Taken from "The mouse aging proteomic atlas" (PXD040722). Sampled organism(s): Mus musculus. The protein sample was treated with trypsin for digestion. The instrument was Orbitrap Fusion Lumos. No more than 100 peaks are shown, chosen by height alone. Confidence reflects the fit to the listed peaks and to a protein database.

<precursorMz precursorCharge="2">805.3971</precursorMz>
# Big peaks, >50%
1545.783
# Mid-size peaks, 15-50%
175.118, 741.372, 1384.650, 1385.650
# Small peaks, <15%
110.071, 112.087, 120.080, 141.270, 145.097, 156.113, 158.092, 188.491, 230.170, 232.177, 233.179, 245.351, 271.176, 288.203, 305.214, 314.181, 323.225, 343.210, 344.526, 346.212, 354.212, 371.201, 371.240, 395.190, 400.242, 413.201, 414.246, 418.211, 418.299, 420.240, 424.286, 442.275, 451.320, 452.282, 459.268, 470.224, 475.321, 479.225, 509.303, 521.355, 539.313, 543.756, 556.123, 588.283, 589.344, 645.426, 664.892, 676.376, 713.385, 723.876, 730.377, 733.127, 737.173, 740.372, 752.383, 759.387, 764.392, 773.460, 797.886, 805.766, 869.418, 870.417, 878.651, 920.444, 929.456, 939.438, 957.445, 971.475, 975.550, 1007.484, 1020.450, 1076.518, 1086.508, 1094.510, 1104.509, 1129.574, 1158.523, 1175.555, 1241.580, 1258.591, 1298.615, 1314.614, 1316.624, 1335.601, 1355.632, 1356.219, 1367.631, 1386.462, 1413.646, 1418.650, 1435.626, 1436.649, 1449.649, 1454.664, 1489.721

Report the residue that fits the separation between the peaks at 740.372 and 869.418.
Spacing 129.046 -> glutamate (E), residue mass 129.043.

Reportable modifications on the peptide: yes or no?
Yes. To report: a TMTpro tag on the N-terminus and oxidation on M9.

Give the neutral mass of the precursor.
The value is 1608.780 Da, the product of (m/z − 1.00728) and 2.

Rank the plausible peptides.
[TMTpro]-FSSDESFAM[Oxidation]IR
Assignment confidence: confident

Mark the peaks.
y1 (175.118), b4 (741.372), cleaved tag (305.214), b1 (452.282), b5 (870.417), y10-64 (1094.510), b6-18 (939.438), b6 (957.445), y6-64 (676.376), a7 (1076.518), F immonium (120.080), a1 (424.286), b7 (1104.509), b8 (1175.555), y2 (288.203), b2 (539.313), y9-64 (1007.484), y7 (869.418), y2-17 (271.176), a6 (929.456), y3-64 (371.240), b9-64 (1258.591), y1-17 (158.092), y5-64 (589.344), y4-64 (442.275), b7-18 (1086.508), y6 (740.372), y8-64 (920.444), y3-17 (418.211), R-17 immonium (112.087)

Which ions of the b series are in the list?
b1, b2, b4, b5, b6, b7 and b8.

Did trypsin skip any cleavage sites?
Zero missed sites.

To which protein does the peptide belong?
Succinyl-CoA:3-ketoacid coenzyme A transferase 1, mitochondrial (Oxct1, Q9D0K2), residues 380 to 390.

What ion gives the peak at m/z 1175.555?
That's b8 at m/z 1175.555, in other words the first 8 residues (FSSDESFA), charge 1+.